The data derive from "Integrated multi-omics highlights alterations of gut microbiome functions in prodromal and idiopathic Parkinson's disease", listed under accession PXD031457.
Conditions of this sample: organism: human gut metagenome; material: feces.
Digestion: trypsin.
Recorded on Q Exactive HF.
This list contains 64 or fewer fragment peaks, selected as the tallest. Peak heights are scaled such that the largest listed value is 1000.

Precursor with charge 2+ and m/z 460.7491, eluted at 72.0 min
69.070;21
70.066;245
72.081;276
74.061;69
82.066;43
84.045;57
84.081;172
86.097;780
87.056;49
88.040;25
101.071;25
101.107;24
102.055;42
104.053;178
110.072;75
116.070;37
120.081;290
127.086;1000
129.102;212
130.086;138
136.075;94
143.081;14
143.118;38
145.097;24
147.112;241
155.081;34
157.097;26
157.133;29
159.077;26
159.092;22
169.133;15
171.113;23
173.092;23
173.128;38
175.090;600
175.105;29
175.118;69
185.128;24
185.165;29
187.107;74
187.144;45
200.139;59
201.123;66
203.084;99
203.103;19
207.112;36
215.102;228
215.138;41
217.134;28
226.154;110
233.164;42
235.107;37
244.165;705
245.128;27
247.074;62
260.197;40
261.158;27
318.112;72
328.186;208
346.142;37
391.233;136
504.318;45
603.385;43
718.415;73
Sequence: AMDVLFPK (almost certain, 99%)
Modifications: none
Formula: C43H69N9O11S
Theoretical neutral mass: 919.4837 Da
Explained intensity: 69%
Cleavages seen: 6 of 7
Observed mass: 919.484 Da
Order taken from the database: A1-M2
Annotation: 70.066 = imm P, 72.081 = imm V, 84.081 = imm K-NH3, 86.097 = imm L/I, 88.040 = imm D, 101.107 = imm K, 104.053 = imm M, 120.081 = imm F, 129.102 = y1-H2O, 130.086 = y1-NH3, 147.112 = y1, 175.090 = a2, 187.107 = int DV-CO, 203.084 = b2, 215.102 = int DV, 217.134 = int FP-CO, 226.154 = y2-H2O, 233.164 = int LF-CO, 244.165 = y2, 245.128 = int FP, 247.074 = int MD, 261.158 = int LF, 318.112 = b3, 328.186 = int DVL, 346.142 = int MDV, 391.233 = y3, 504.318 = y4, 603.385 = y5, 718.415 = y6